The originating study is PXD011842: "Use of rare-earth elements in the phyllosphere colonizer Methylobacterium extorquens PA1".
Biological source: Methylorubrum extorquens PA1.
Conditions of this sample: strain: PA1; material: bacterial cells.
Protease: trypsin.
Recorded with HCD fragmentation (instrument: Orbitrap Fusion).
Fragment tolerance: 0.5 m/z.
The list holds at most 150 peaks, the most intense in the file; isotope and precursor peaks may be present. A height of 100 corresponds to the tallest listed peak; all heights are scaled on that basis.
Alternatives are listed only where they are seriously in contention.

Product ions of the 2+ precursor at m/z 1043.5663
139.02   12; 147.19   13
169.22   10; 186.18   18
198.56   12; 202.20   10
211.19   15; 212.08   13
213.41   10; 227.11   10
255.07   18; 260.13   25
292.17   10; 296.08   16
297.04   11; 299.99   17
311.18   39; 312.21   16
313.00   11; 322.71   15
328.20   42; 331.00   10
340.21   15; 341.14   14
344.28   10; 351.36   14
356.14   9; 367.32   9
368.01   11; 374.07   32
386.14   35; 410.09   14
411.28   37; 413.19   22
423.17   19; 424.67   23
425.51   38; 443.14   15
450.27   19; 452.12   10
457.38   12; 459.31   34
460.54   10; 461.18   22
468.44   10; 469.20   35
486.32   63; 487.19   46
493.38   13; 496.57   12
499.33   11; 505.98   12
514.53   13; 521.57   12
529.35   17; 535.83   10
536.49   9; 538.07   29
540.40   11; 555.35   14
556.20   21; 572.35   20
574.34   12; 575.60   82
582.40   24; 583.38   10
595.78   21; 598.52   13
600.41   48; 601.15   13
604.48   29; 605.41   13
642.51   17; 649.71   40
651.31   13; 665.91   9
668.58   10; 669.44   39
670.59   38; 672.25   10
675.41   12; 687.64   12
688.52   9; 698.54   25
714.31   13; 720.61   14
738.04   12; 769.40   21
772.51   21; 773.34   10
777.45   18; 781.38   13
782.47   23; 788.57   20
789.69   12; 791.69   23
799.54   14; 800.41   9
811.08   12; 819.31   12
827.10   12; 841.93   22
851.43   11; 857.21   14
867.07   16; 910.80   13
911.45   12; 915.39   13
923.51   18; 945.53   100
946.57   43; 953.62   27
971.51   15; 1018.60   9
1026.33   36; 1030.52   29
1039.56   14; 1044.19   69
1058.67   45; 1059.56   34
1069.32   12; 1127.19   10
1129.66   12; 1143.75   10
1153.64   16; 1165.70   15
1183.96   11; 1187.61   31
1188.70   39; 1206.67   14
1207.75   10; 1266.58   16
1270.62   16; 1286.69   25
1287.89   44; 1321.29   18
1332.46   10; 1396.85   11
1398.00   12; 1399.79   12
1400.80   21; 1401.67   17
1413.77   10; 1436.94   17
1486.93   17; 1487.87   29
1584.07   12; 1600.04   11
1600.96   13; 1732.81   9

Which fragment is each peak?
147.19	y(1)+
260.13	y(2)+
328.20	a(5)+
356.14	b(5)+
459.31	a(6)+
469.20	b(6)-H2O+
486.32	y(4)+
572.35	a(7)+
582.40	b(7)-H2O+
583.38	b(7)-H2O+ 13C
600.41	b(7)+
669.44	b(8)-H2O+
720.61	y(6)+
772.51	a(9)+
777.45	y(7)+
782.47	b(9)-H2O+
945.53	y(9)+
946.57	y(9)+ 13C
1058.67	y(10)+
1059.56	y(10)+ 13C
1187.61	y(11)+
1286.69	y(12)+
1399.79	y(13)+
1486.93	y(14)+
1600.04	y(15)+
1600.96	b(17)+

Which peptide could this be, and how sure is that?
LGGGAMLSIVELPAGAYPELK [0.99]

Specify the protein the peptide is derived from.
Uncharacterized protein (KEC54_11315, A0A2N9ATB1), residues 64 to 84; number of other genes with the same peptide: 1.

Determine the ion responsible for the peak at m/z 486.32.
m/z 486.32 corresponds to y(4)+, i.e. the last 4 residues (PELK), charge 1+.

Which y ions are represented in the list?
y1, y2, y4, y6, y7, y9, y10, y11, y12, y13, y14 and y15.

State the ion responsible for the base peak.
The identity of the m/z 945.53 peak is y(9)+: the last 9 residues (PAGAYPELK), charge 1+.